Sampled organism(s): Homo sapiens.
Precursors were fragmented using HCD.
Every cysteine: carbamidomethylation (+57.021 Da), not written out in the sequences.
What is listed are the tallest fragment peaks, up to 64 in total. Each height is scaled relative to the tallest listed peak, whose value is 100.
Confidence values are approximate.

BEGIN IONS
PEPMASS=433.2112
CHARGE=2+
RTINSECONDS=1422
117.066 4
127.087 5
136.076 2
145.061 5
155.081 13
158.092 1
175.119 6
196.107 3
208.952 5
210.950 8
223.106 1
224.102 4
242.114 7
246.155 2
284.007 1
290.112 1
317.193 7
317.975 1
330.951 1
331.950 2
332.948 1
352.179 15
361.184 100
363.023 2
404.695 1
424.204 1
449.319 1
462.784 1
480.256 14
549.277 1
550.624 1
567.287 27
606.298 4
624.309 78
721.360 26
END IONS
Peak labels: 175.119 y1 +R; 246.155 y2 +A; 317.193 y3 +A; 480.256 y4 +Y; 567.287 y5 +S; 624.309 y6 +G; 721.360 y7 +P; 361.184 y7++; 404.695 y8++ +S; 145.061 b2 +GS; 242.114 b3 +P; 158.092 y1-NH3; 549.277 y5-H2O; 606.298 y6-H2O; 352.179 y7-H2O++; 224.102 b3-H2O; 117.066 a2; 424.204 parent-H2O++; 127.087 internal PG-CO; 155.081 internal PG; 136.076 immonium Y
Candidates, best first:
#1 GSPGSYAAR | 99%
Mods: none
Cleavages seen: 8 of 8
Protein: Glutaminyl-peptide cyclotransferase (QPCT, Q16769)